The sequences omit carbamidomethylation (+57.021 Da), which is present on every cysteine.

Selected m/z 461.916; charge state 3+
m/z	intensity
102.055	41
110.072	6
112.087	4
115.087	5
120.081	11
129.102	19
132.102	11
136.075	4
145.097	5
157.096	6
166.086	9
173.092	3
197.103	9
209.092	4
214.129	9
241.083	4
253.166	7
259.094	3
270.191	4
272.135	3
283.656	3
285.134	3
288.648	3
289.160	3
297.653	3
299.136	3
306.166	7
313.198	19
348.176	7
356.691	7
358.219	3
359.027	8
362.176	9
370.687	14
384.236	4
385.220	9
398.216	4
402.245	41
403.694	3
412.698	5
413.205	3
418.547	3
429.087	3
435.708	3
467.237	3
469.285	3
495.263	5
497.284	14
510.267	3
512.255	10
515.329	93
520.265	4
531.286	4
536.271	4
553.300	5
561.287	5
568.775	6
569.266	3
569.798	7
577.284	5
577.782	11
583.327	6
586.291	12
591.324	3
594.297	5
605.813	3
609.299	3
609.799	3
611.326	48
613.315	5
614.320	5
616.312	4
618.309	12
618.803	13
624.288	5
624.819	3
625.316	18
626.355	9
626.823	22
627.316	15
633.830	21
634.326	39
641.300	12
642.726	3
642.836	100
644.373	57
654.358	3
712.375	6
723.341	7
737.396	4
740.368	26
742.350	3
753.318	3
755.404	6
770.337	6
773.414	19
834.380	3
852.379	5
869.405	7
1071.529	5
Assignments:
m/z 132.102: y1 +L
m/z 402.245: y3 +RN
m/z 515.329: y4 +L
m/z 644.373: y5 +E
m/z 773.414: y6 +E
m/z 536.271: y9 2+ +PSN
m/z 614.320: y10 2+ +R
m/z 642.836: y11 2+ +G
m/z 157.096: b2 +VG
m/z 313.198: b3 +R
m/z 497.284: b5 +PS
m/z 611.326: b6 +N
m/z 306.166: b6 2+
m/z 740.368: b7 +E
m/z 370.687: b7 2+
m/z 869.405: b8 +E
m/z 569.798: b10 2+ +LR
m/z 626.823: b11 2+ +N
m/z 384.236: y3-H2O
m/z 385.220: y3-NH3
m/z 626.355: y5-H2O
m/z 755.404: y6-H2O
m/z 605.813: y10-NH3 2+
m/z 633.830: y11-H2O 2+
m/z 634.326: y11-NH3 2+
m/z 594.297: b6-NH3
m/z 297.653: b6-NH3 2+
m/z 723.341: b7-NH3
m/z 362.176: b7-NH3 2+
m/z 852.379: b8-NH3
m/z 561.287: b10-NH3 2+
m/z 618.309: b11-NH3 2+
m/z 129.102: a2
m/z 469.285: a5
m/z 583.327: a6
m/z 712.375: a7
m/z 214.129: int(GR)
m/z 241.083: int(EE-H2O)
m/z 259.094: int(EE)
m/z 270.191: int(LR)
m/z 299.136: int(PSN)
m/z 398.216: int(GRPS)
m/z 102.055: imm. E
m/z 112.087: imm. R-NH3
Assignment: VGRPSNEELRNL (confident)
Intensity explained: 71%
Bonds covered: 10 of 11
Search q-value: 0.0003
Protein's organism: Homo sapiens
Precursor neutral mass: 1382.726 Da
Specificity: one end was not made by the enzyme
Residues the ladder does not order: P4-S5

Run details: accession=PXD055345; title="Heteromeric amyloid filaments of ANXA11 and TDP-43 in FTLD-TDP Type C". Organism: Homo sapiens. Recorded for this sample: material: prefrontal cortex, sarkosyl-insoluble filament extract; clinical group: FTLD-TDP type C; extract: sarkosyl-insoluble, chymotrypsin digest; fraction: 2. Protein cleavage by chymotrypsin. Fragment spectra were generated by HCD and measured on Q Exactive Plus.